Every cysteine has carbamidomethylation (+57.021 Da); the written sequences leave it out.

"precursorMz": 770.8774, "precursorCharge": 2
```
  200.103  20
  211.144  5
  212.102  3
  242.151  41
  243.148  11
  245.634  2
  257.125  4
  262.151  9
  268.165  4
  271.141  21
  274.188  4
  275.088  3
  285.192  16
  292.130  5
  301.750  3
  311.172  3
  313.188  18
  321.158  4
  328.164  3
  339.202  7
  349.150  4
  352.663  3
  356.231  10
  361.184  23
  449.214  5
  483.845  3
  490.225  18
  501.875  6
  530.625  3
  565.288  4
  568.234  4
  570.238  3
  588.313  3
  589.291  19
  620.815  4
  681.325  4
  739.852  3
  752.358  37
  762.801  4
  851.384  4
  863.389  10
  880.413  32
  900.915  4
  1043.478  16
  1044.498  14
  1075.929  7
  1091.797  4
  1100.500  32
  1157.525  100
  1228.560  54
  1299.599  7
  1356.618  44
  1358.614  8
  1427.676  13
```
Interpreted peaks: 361.184 = y3 +GER, 490.225 = y4 +E, 589.291 = y5 +V, 752.358 = y6 +Y, 880.413 = y7 +Q, 1043.478 = y8 +Y, 1100.500 = y9 +G, 1157.525 = y10 +G, 1228.560 = y11 +A, 1299.599 = y12 +A, 1356.618 = y13 +G, 242.151 = b3 +IAG, 313.188 = b4 +A, 863.389 = y7-NH3, 285.192 = a4, 200.103 = int(AGA), 257.125 = int(GAAG), 271.141 = int(AGAA), 292.130 = int(YQ), 349.150 = int(GYQ)
What it could be:
  IAGAAGGYQYVEGER, probability 99%
PTMs: none
Chemical formula: C67H101N19O23
Calculated monoisotopic mass: 1539.7318 Da
Explained intensity: 75%
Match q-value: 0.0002
Protein's organism: Galleria mellonella
Stretches of unproven order: I1-A2, G13-R15

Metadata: Sampled organism(s): Galleria mellonella. Recorded for this sample: material: saliva; time: larva; medium: beeswax. Cleavage enzyme: trypsin. Measured on Q Exactive HF.